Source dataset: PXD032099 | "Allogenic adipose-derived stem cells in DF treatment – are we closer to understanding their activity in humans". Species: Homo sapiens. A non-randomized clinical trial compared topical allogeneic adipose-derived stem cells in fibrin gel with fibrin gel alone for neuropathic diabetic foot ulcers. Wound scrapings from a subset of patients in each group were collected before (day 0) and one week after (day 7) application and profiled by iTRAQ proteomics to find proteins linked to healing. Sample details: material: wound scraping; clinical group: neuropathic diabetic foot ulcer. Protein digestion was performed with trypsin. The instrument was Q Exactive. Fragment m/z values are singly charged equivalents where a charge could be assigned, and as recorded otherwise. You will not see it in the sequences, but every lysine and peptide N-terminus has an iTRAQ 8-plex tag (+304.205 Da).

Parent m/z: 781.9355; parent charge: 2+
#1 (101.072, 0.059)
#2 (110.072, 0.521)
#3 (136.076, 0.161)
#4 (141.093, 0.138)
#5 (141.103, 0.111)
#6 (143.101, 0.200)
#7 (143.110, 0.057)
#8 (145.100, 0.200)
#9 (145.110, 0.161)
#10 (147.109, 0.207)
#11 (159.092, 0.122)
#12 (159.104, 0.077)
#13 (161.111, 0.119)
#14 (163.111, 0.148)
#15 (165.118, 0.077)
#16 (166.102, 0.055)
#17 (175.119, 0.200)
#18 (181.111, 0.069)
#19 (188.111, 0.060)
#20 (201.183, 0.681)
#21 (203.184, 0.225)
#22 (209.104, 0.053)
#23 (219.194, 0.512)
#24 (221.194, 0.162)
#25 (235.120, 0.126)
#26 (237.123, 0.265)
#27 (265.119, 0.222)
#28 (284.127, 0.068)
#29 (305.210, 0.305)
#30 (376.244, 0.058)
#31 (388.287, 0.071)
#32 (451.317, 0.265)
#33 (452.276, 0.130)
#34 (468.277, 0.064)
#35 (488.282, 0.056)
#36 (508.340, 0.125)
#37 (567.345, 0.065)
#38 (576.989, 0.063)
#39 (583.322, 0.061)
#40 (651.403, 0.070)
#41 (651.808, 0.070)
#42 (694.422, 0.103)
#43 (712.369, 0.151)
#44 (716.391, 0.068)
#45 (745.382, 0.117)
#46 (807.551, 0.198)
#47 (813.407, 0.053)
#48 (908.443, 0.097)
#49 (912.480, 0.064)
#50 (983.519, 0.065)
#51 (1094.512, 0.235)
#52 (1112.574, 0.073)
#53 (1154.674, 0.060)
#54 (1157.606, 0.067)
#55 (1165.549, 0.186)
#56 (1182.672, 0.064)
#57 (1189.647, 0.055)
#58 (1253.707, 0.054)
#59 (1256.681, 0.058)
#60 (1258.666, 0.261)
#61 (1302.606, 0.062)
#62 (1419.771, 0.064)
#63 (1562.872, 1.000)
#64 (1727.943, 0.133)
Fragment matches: [(451.317, "y1"), (651.403, "y3"), (452.276, "b1"), (583.322, "b2"), (712.369, "b3"), (813.407, "b4"), (912.480, "b5"), (983.519, "b6"), (1112.574, "b7"), (1562.872, "precursor"), (305.210, "intact tag")]
Rank 1: FMETVAEK
Confidence: highly likely
Modified residues: only the fixed ones; Error: -4.5 ppm; Bond coverage: 7 of 7; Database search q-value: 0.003; From protein: Clusterin (CLU, P10909); Protein's organism: Homo sapiens; Order not shown by the fragments: none